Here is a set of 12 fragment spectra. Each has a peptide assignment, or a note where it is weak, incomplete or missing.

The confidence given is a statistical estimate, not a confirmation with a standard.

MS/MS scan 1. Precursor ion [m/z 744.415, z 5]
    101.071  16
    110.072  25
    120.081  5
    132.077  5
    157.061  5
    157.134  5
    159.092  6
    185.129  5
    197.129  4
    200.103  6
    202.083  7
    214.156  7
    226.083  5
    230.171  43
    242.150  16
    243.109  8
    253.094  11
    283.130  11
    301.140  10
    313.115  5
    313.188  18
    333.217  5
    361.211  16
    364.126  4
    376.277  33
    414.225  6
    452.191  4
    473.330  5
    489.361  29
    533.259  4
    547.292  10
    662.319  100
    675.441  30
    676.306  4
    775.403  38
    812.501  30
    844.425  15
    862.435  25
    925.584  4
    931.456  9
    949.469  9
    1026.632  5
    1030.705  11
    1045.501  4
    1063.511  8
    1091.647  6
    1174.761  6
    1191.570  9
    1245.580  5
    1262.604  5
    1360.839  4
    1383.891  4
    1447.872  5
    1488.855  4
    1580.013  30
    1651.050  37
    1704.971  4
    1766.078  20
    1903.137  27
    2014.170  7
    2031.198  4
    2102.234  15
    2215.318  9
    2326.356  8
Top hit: [+229.1629]-MWDLSSNQAIQIAQHDAPVK[+229.1629]TIHWIK[+229.1629] (prob. 99%)
Mods: a TMT 6/10/11-plex tag on the N-terminus, a TMT 6/10/11-plex tag on K20 and a TMT 6/10/11-plex tag on K26
Formula: C161[13C]12H272N41[15N]3O44S
Theoretical neutral mass: 3717.0433 Da
Share of listed intensity explained: 87%
Measured neutral mass: 3717.039 Da
Peaks accounted for:
m/z 101.07: imm(Q)
m/z 110.07: imm(H)
m/z 157.13: internal AI-CO
m/z 159.09: imm(W)
m/z 185.13: internal AI
m/z 197.13: internal PV
m/z 200.10: internal QA
m/z 202.08: internal SN
m/z 214.16: internal IQ-CO
m/z 230.17: tag ion
m/z 242.15: internal IQ
m/z 243.11: internal NQ
m/z 253.09: internal HD
m/z 313.19: internal QAI
m/z 333.22: a1
m/z 361.21: b1
m/z 376.28: y1
m/z 452.19: internal AQHD
m/z 489.36: y2
m/z 547.29: b2
m/z 662.32: b3
m/z 675.44: y3
m/z 775.40: b4
m/z 812.50: y4
m/z 844.43: b5-H2O
m/z 862.44: b5
m/z 925.58: y5
m/z 931.46: b6-H2O
m/z 949.47: b6
m/z 1026.63: y6
m/z 1045.50: b7-H2O
m/z 1063.51: b7
m/z 1191.57: b8
m/z 1245.58: b9-NH3
m/z 1262.60: b9
m/z 1383.89: y7
m/z 1580.01: y9
m/z 1651.05: y10
m/z 1766.08: y11
m/z 1903.14: y12
m/z 2014.17: y13-NH3
m/z 2031.20: y13
m/z 2102.23: y14
m/z 2215.32: y15
m/z 2326.36: y16-NH3

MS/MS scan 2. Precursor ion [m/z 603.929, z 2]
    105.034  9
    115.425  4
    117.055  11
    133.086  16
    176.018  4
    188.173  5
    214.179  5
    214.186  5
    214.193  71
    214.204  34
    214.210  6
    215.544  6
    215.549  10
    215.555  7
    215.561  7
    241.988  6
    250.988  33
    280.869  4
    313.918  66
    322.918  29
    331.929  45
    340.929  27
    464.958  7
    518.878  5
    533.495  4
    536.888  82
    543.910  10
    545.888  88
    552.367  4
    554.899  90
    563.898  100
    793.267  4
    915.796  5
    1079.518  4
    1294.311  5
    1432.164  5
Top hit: no peptide assigned
Measured neutral mass: 1205.843 Da

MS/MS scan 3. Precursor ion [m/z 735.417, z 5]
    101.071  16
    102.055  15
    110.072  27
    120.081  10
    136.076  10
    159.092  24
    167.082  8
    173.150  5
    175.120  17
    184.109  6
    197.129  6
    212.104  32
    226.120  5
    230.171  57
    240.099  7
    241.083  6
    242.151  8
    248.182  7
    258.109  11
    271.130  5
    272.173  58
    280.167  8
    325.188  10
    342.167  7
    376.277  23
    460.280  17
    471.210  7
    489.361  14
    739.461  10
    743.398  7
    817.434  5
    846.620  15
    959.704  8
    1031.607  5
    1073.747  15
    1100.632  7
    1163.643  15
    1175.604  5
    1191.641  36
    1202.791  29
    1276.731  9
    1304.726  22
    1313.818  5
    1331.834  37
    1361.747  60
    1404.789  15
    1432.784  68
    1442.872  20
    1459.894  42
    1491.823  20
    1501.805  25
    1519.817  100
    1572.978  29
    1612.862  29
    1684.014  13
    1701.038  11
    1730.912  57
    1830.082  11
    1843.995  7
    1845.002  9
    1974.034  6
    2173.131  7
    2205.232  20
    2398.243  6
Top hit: [+229.1629]-LK[+229.1629]NC[+57.0215]GC[+57.0215]LGASPNLEQLQEENLK[+229.1629]LK[+229.1629] (prob. 99%)
Mods: a TMT 6/10/11-plex tag on the N-terminus, a TMT 6/10/11-plex tag on K2, carbamidomethylation on C4, carbamidomethylation on C6, a TMT 6/10/11-plex tag on K22 and a TMT 6/10/11-plex tag on K24
Formula: C148[13C]16H278N38[15N]4O47S2
Theoretical neutral mass: 3672.0514 Da
Share of listed intensity explained: 73%
Measured neutral mass: 3672.049 Da
Peaks accounted for:
m/z 101.07: imm(Q)
m/z 102.06: imm(E)
m/z 184.11: internal PN-CO
m/z 212.10: internal PN
m/z 230.17: tag ion
m/z 240.10: internal EQ-H2O
m/z 242.15: internal QL
m/z 258.11: internal EQ
m/z 325.19: internal PNL
m/z 376.28: y1
m/z 489.36: y2
m/z 846.62: y3
m/z 959.70: y4
m/z 1031.61: b5
m/z 1073.75: y5
m/z 1163.64: a6
m/z 1191.64: b6
m/z 1202.79: y6
m/z 1276.73: a7
m/z 1304.73: b7
m/z 1313.82: y7-H2O
m/z 1331.83: y7
m/z 1361.75: b8
m/z 1404.79: a9
m/z 1432.78: b9
m/z 1442.87: y8-NH3
m/z 1459.89: y8
m/z 1491.82: a10
m/z 1501.81: b10-H2O
m/z 1519.82: b10
m/z 1572.98: y9
m/z 1684.01: y10-NH3
m/z 1701.04: y10
m/z 1730.91: b12
m/z 1830.08: y11
m/z 1844.00: b13
m/z 1845.00: b13 13C

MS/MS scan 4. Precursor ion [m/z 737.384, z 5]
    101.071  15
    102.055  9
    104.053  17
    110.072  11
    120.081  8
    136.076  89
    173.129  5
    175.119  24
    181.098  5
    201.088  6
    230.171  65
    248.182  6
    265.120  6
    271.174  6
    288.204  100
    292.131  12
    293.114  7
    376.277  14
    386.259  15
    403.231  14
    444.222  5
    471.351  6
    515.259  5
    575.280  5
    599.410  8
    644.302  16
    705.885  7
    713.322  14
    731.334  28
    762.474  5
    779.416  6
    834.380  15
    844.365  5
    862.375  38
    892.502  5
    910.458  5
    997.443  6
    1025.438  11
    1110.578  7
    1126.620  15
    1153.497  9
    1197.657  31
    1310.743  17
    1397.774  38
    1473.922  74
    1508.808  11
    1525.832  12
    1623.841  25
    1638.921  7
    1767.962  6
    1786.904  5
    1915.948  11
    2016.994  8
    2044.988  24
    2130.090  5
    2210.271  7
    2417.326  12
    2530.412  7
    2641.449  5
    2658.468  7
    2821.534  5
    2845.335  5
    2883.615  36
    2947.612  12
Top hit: unidentified
Measured neutral mass: 3681.884 Da

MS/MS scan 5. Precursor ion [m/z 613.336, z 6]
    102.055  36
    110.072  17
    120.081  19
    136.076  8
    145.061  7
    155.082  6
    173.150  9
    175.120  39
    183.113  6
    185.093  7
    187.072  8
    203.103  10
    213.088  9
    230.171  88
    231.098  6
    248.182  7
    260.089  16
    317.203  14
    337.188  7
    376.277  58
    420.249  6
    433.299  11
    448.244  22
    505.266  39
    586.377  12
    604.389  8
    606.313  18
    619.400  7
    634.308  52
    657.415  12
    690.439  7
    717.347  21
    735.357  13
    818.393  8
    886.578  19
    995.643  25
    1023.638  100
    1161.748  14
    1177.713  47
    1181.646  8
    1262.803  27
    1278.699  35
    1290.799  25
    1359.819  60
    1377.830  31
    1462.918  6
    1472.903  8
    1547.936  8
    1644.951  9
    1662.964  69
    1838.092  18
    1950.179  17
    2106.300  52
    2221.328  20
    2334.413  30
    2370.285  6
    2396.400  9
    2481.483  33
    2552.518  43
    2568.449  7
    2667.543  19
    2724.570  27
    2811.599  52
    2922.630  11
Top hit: [+229.1629]-SMGETESGDAFLDLK[+229.1629]K[+229.1629]PPASK[+229.1629]C[+57.0215]PHR (prob. 99%)
Mods: a TMT 6/10/11-plex tag on the N-terminus, a TMT 6/10/11-plex tag on K15, a TMT 6/10/11-plex tag on K16, a TMT 6/10/11-plex tag on K21 and carbamidomethylation on C22
Formula: C149[13C]16H268N38[15N]4O47S2
Theoretical neutral mass: 3673.9732 Da
Share of listed intensity explained: 51%
Measured neutral mass: 3673.972 Da
Peaks accounted for:
m/z 102.06: imm(E)
m/z 110.07: imm(H)
m/z 120.08: imm(F)
m/z 175.12: y1
m/z 230.17: tag ion
m/z 260.09: internal SGD
m/z 317.20: b1
m/z 420.25: a2
m/z 448.24: b2
m/z 505.27: b3
m/z 586.38: internal DLK[+229.1629]
m/z 606.31: a4
m/z 634.31: b4
m/z 717.35: b5-H2O
m/z 735.36: b5
m/z 1181.65: y8
m/z 1278.70: y9
m/z 2106.30: y12
m/z 2221.33: y13
m/z 2334.41: y14
m/z 2481.48: y15
m/z 2552.52: y16
m/z 2667.54: y17
m/z 2724.57: y18
m/z 2811.60: y19
m/z 2922.63: y20-H2O

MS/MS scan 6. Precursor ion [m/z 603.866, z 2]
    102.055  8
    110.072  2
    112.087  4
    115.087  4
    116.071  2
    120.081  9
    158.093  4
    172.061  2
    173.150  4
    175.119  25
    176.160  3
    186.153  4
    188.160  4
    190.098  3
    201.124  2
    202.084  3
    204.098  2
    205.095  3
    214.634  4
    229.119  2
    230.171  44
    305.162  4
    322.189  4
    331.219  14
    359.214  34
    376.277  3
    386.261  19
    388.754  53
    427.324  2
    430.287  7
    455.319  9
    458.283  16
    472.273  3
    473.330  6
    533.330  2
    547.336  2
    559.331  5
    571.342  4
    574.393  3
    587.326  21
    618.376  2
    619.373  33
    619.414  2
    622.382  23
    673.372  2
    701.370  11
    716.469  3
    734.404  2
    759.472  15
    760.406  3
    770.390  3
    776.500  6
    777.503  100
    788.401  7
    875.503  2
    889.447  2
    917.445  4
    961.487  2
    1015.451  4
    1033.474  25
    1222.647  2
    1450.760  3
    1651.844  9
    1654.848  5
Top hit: [+229.1629]-NGAVYPK[+229.1629] (prob. 55%)
Measured neutral mass: 1205.717 Da
Peaks accounted for:
m/z 230.17: tag ion
m/z 376.28: y1
m/z 455.32: y2-H2O
m/z 472.27: b3
m/z 473.33: y2
m/z 571.34: b4
m/z 734.40: b5

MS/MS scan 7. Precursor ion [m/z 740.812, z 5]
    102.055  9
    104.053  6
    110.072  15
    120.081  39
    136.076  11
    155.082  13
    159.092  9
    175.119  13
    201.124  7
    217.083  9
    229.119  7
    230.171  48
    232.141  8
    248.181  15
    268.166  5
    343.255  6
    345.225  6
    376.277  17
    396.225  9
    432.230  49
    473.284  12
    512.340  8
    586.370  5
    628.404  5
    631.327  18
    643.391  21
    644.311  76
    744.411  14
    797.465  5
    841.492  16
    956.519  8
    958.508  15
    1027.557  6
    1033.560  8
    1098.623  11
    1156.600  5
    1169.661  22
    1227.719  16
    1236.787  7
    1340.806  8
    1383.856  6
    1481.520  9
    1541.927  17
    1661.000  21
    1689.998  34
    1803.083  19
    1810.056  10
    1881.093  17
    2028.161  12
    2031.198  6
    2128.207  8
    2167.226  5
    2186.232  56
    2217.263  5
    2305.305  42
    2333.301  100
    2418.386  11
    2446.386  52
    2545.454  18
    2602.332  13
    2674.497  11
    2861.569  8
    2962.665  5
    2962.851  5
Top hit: [+229.1629]-SDPDPK[+229.1629]APANK[+229.1629]AFTGFIVEADTPGIQIGR (prob. 99%)
Mods: a TMT 6/10/11-plex tag on the N-terminus, a TMT 6/10/11-plex tag on K6 and a TMT 6/10/11-plex tag on K11
Formula: C158[13C]12H270N39[15N]3O49
Theoretical neutral mass: 3699.0240 Da
Share of listed intensity explained: 36%
Measured neutral mass: 3699.024 Da
Peaks accounted for:
m/z 102.06: imm(E)
m/z 120.08: imm(F)
m/z 175.12: y1
m/z 230.17: tag ion
m/z 232.14: y2
m/z 268.17: internal PGI
m/z 345.23: y3
m/z 396.23: internal PGIQ
m/z 432.23: b2
m/z 473.28: y4
m/z 586.37: y5
m/z 643.39: y6
m/z 644.31: b4
m/z 841.49: y8
m/z 956.52: y9
m/z 1027.56: y10
m/z 1098.62: b6
m/z 1156.60: y11
m/z 1169.66: b7
m/z 2128.21: b14
m/z 2167.23: b15-H2O

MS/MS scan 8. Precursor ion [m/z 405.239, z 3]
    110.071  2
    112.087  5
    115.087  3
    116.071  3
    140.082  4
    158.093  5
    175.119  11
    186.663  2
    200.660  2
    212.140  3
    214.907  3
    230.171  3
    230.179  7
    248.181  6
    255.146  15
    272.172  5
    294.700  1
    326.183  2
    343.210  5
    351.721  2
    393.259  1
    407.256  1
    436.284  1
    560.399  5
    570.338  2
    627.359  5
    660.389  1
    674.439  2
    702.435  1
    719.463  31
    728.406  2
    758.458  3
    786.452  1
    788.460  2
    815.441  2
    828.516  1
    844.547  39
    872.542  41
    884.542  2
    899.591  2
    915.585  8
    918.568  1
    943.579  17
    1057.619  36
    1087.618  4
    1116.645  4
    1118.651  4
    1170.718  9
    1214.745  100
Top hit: no reliable match
Measured neutral mass: 1212.695 Da

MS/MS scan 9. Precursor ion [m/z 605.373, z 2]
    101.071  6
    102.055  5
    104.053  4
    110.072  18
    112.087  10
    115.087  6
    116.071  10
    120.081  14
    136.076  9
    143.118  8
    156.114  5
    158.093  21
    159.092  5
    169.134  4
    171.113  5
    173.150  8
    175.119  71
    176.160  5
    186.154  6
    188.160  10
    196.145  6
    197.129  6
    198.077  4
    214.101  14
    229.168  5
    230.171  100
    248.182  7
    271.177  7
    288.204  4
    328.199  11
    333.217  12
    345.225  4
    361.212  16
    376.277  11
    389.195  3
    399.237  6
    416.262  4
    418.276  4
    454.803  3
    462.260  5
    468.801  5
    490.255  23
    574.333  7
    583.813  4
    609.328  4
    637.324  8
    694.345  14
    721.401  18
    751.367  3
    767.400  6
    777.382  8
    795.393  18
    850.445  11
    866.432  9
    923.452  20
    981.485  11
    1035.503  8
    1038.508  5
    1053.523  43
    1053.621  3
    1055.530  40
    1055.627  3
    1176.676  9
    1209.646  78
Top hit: unknown
Measured neutral mass: 1208.731 Da

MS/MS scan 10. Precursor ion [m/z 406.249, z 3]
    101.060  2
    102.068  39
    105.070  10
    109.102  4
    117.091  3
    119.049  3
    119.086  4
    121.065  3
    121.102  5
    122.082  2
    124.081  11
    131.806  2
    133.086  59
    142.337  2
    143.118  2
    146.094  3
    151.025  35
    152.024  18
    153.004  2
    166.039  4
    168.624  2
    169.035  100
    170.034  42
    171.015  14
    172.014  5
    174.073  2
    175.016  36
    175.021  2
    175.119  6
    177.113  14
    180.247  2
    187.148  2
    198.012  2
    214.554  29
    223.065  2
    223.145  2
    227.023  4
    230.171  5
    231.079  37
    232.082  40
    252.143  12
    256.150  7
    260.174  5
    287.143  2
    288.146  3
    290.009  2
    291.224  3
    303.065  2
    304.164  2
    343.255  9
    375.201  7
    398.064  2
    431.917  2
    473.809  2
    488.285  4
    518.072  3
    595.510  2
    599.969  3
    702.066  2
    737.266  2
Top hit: no peptide assigned
Measured neutral mass: 1215.725 Da

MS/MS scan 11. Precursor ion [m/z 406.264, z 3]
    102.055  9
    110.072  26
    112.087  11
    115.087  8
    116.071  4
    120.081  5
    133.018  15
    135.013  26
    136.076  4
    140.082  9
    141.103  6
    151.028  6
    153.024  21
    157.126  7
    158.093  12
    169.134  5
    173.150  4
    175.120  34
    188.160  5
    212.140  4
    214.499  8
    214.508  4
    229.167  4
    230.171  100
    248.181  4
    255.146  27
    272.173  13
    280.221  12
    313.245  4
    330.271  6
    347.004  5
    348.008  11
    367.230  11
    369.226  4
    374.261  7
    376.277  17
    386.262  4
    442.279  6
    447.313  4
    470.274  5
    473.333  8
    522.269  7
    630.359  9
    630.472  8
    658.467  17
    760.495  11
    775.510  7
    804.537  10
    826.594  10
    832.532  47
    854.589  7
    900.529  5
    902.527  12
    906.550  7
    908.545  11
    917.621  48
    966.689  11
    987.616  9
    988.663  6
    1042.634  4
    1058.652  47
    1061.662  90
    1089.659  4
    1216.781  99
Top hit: [+229.1629]-K[+229.1629]STGIPR (prob. 85%)
Mods: a TMT 6/10/11-plex tag on the N-terminus and a TMT 6/10/11-plex tag on K1
Formula: C48[13C]8H99N13[15N]2O14
Theoretical neutral mass: 1215.7705 Da
Share of listed intensity explained: 39%
Measured neutral mass: 1215.770 Da
Peaks accounted for:
m/z 112.09: imm(R-NH3)
m/z 158.09: y1-NH3
m/z 175.12: y1
m/z 230.17: tag ion
m/z 255.15: y2-NH3
m/z 272.17: y2
m/z 442.28: y4
m/z 630.36: y6
m/z 775.51: b3
m/z 804.54: a4
m/z 832.53: b4
m/z 1216.78: precursor

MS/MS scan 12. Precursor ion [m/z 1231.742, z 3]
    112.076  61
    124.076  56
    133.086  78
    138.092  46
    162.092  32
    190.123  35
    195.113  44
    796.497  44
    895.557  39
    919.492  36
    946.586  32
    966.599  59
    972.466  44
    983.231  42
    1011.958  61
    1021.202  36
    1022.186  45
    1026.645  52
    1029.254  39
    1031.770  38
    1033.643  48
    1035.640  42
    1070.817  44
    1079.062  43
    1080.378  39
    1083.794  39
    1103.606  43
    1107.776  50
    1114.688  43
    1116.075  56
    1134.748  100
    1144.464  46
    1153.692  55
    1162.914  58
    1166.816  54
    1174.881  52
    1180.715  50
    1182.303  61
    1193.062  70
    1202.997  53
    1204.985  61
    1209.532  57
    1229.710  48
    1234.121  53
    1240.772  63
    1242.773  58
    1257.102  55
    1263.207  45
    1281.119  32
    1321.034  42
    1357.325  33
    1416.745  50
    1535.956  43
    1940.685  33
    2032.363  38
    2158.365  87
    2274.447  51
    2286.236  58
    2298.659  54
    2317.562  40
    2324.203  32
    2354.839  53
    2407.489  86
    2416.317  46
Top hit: unidentified
Measured neutral mass: 3692.204 Da

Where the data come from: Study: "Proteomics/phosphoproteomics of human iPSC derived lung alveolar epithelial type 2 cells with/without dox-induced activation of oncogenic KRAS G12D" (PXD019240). The sample is from Homo sapiens. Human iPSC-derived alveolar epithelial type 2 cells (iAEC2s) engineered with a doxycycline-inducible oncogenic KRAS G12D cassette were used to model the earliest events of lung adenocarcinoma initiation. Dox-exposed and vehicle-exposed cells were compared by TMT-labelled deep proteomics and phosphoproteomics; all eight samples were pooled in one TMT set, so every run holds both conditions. The peptides result from digestion with trypsin. Spectra from Q Exactive HF-X. Fragments with a clear isotope pattern were recalculated as singly charged ions.